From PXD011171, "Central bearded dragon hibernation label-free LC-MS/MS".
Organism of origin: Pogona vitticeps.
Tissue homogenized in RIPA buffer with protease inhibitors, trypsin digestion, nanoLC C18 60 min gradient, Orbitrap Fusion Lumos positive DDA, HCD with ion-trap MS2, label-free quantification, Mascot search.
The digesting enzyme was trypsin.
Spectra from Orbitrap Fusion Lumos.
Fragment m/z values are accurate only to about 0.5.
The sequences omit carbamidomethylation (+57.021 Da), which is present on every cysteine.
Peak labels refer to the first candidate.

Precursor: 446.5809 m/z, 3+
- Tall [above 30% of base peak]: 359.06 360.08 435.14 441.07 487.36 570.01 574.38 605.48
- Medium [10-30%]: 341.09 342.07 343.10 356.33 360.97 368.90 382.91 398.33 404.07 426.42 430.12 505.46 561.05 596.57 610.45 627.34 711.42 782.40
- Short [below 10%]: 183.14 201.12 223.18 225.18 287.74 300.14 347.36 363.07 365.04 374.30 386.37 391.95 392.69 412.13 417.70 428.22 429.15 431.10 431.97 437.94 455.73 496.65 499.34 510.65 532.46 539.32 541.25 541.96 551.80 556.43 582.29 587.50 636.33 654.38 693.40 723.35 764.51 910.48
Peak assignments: b(2)-NH3 at 183.14; y(5)++ at 287.74; y(6)++ at 356.33; b(7)++ or y(7)-H2O++ at 382.91; y(7)++ at 391.95; y(11)+++ at 404.07; b(8)++ at 426.42; b(4) at 428.22; y(8)++ at 455.73; y(4) at 487.36; y(9)++ at 505.46; b(5)-NH3 at 539.32; y(10)-H2O++ at 561.05; y(10)++ at 570.01; y(5) at 574.38; b(11)++ or y(11)-H2O++ at 596.57; y(11)++ at 605.48; b(6) at 627.34; y(6)-H2O at 693.40; y(6) at 711.42; b(7) at 764.51; y(7) at 782.40; y(8) at 910.48
ID: KAEVQAHSPSRK
Reliability: confident, 99%
PTMs: none | Error: -0.2 ppm